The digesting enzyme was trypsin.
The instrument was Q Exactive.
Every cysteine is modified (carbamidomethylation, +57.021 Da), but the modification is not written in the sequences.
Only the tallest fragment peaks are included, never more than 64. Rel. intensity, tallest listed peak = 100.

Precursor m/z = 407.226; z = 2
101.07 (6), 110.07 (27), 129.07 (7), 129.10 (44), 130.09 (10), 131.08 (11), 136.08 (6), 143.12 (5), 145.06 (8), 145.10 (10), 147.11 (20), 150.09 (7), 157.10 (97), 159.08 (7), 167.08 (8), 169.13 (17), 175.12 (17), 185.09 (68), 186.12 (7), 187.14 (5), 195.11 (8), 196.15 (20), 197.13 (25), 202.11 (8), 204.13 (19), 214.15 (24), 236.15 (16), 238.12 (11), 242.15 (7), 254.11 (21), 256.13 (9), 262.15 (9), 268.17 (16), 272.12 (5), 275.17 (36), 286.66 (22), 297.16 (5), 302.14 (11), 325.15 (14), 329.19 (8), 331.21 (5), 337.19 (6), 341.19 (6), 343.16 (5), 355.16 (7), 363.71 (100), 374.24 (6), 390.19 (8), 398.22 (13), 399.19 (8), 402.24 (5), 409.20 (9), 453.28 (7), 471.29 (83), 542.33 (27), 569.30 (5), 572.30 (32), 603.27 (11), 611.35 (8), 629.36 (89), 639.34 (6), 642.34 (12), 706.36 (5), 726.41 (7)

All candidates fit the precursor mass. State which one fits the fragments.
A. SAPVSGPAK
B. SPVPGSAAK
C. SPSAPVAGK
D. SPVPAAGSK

C, that is, SPSAPVAGK. b and y ions with a match: 5 for A, 5 for B, 13 for C and 5 for D.

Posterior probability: 99%
Fragment assignments:
147.11 → y1
204.13 → y2
275.17 → y3
374.24 → y4
471.29 → y5
236.15 → y5²⁺
542.33 → y6
629.36 → y7
726.41 → y8
363.71 → y8²⁺
185.09 → b2
272.12 → b3
343.16 → b4
129.10 → y1-H2O
130.09 → y1-NH3
186.12 → y2-H2O
611.35 → y7-H2O
167.08 → b2-H2O
254.11 → b3-H2O
325.15 → b4-H2O
157.10 → a2
398.22 → parent-H2O²⁺
101.07 → internal-AG-CO
129.07 → internal-AG
131.08 → internal-SA-CO
159.08 → internal-SA
169.13 → internal-PV-CO
197.13 → internal-PV
238.12 → internal-PSA-H2O
256.13 → internal-PSA
268.17 → internal-APV